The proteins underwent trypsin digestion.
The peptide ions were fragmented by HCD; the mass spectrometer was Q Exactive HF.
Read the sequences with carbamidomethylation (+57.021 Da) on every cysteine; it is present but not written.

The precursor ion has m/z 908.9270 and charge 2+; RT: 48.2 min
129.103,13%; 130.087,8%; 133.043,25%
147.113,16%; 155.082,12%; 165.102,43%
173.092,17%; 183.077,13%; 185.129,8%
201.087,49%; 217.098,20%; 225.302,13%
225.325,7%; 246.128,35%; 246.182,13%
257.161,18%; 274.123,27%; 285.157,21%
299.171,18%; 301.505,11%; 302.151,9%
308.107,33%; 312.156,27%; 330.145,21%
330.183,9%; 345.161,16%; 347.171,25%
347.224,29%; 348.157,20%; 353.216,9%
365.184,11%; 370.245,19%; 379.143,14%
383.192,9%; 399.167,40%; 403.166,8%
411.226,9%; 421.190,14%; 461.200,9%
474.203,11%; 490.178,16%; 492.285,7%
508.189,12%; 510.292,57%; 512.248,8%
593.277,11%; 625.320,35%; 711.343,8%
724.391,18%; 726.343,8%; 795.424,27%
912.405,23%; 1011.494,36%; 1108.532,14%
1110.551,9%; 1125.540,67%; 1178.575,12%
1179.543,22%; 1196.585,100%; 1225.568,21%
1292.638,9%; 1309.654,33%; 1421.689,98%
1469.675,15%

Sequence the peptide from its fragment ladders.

Precursor m/z 908.9270, charge 2+, neutral mass 1815.839 Da.

Reading from the C-terminal end, the y series starts at water plus a proton (19.018):
y1 147.113: +128.095 = K
y2 246.182: +99.069 = V
y3 347.224: +101.042 = T
y4 510.292: +163.068 = Y
y5 625.320: +115.028 = D
y6 724.391: +99.071 = V
y7 795.424: +71.033 = A
y9 1011.494: +216.070 = possibly D + T, or E + S (order not shown)
y10 1125.540: +114.046 = N
y11 1196.585: +71.045 = A
y12 1309.654: +113.069 = L/I
y13 1469.675: +160.021 = C(+57.02)
From the end of the y ladder to the whole peptide (MH+): 347.17 = an unresolved gap

Stepping through the b ions from the N-terminus, beginning from a proton (1.007):
b2 201.087: +200.080 = possibly A + E (order not shown)
b3 348.157: +147.070 = F
b4 508.189: +160.032 = C(+57.02)

Partial sequence: (200.080 Da)FCLAN(216.070 Da)AVDYTVK. Read L as L or I.

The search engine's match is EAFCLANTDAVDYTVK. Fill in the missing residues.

200.080: EA, 200.080 by calculation
216.070: TD, 216.075 by calculation
Whole peptide: calculated 1815.835 Da, measured 1815.839.

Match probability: 99%
Assignments:
129.103  y1-H2O
130.087  y1-NH3
133.043  imm C(cam)
147.113  y1
173.092  a2
183.077  b2-H2O
185.129  int LA
201.087  b2
246.128  int CL-CO
246.182  y2
274.123  int CL
299.171  int LAN
308.107  int FC
330.145  b3-H2O
345.161  int CLA
347.224  y3
348.157  b3
379.143  int AFC
421.190  int FCL
490.178  b4-H2O
492.285  y4-H2O
508.189  b4
510.292  y4
625.320  y5
724.391  y6
726.343  y13-H2O^2
795.424  y7
1011.494  y9
1108.532  y10-NH3
1125.540  y10
1178.575  y11-H2O
1179.543  y11-NH3
1196.585  y11
1292.638  y12-NH3
1309.654  y12
1469.675  y13